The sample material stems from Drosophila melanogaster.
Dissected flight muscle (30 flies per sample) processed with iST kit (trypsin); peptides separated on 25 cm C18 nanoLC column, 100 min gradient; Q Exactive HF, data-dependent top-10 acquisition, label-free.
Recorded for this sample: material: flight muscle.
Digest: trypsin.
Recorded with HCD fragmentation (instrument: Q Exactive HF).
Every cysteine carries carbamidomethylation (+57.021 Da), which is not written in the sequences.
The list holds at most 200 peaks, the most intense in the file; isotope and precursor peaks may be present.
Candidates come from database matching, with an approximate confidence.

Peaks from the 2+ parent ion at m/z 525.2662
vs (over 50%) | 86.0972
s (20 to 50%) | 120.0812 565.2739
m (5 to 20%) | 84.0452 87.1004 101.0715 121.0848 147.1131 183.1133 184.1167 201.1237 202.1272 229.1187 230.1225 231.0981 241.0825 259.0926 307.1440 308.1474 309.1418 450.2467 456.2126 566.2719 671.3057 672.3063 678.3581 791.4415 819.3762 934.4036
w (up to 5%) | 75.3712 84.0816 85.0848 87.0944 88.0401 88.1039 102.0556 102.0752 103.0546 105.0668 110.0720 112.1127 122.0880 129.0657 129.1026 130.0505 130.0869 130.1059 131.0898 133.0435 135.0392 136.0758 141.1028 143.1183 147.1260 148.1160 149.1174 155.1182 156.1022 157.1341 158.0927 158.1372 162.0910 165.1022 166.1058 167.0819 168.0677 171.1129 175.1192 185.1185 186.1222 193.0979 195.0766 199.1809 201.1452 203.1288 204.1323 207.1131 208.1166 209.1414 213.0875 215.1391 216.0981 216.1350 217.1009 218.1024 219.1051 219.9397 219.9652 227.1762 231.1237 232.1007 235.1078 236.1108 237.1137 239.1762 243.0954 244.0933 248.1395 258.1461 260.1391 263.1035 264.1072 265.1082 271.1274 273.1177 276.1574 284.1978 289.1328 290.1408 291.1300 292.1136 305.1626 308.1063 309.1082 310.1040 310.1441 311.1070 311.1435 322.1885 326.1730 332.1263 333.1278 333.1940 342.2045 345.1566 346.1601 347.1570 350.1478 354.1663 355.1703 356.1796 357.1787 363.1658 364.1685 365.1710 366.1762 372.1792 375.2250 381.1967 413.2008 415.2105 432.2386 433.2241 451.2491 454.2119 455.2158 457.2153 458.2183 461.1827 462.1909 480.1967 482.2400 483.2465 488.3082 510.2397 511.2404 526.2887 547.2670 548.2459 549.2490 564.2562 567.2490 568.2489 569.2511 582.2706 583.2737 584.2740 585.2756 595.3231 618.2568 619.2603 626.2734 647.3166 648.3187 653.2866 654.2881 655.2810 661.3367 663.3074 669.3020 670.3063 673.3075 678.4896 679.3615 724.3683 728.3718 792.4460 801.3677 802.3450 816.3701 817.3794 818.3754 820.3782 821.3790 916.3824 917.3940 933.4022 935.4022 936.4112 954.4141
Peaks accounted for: 175.1192 y1+, 322.1885 y2+, 450.2467 y3+, 565.2739 y4+, 678.3581 y5+, 791.4415 y6+, 259.0926 b2+, 372.1792 b3+, 158.0927 y1-NH3+, 305.1626 y2-NH3+, 432.2386 y3-H2O+, 433.2241 y3-NH3+, 547.2670 y4-H2O+, 548.2459 y4-NH3+, 661.3367 y5-NH3+, 241.0825 b2-H2O+, 354.1663 b3-H2O+, 102.0556 a1+, 231.0981 a2+, 199.1809 int(LL-CO), 201.1237 int(LD-CO), 216.0981 int(DQ-CO), 227.1762 int(LL), 229.1187 int(LD), 244.0933 int(DQ), 342.2045 int(LLD), 357.1787 int(LDQ), 84.0452 Imm-E-H2O, 86.0972 Imm-L/I, 88.0401 Imm-D, 101.0715 Imm-Q, 120.0812 Imm-F, 87.1004 Imm-L/I isotope, 88.1039 Imm-L/I 2nd isotope, 102.0752 Imm-Q isotope, 232.1007 a2+ isotope, 355.1703 b3-H2O+ isotope, 451.2491 y3+ isotope, 549.2490 y4-NH3+ isotope, 566.2719 y4+ isotope, 679.3615 y5+ isotope, 792.4460 y6+ isotope
Best candidate: EELLDQFR
Confidence in the match: 0.99
PTMs: none
Formula: C46H72N12O16
Matched intensity: 52%
Protein: Mitochondrial ribosomal protein S21, isoform A (mRpS21, Q8I0J3)
Protein positions: 32-39
Measured neutral mass: 1048.518 Da
Residues whose order the peaks leave open: none